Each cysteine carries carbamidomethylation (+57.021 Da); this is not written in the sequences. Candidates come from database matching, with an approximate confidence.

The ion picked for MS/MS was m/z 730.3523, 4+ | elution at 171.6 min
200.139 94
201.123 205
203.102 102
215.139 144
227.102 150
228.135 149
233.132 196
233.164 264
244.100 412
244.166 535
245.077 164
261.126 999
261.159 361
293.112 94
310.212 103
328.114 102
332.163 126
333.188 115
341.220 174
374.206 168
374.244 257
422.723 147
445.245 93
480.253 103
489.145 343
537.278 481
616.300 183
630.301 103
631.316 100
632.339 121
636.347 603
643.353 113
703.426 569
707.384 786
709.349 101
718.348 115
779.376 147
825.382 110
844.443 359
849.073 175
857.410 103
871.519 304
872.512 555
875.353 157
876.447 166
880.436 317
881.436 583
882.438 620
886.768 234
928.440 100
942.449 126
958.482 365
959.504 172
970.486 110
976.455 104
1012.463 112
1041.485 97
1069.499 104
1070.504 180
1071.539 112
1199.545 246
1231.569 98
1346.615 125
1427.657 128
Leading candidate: LM[Oxidation]LAQDEERQASLADCLNHAVGFASR (prob. 99%)
Modifications: oxidation on M2 | Chemical formula: C121H196N38O42S2 | Cleavages seen: 13 of 25 | Protein match: Exportin-T (XPOT, O43592) | Residues: 635-660 | Precursor neutral mass: 2917.380 Da
Identified fragments: 333.188 -> y3, 480.253 -> y4, 537.278 -> y5, 636.347 -> y6, 707.384 -> y7, 844.443 -> y8, 422.723 -> y8^2, 958.482 -> y9, 616.300 -> y11^2, 1346.615 -> y12, 709.349 -> y13^2, 825.382 -> y22^3, 849.073 -> y23^3, 886.768 -> y24^3, 261.126 -> b2, 374.206 -> b3, 445.245 -> b4, 310.212 -> b3-CH4SO, 233.132 -> a2, 228.135 -> int(AVG), 332.163 -> int(M[Oxidation]LA)

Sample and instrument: Material from Homo sapiens was analysed. The sample: material: cell line; strain: OVKATE. Peptides were produced with trypsin as the protease. Fragmentation used: HCD.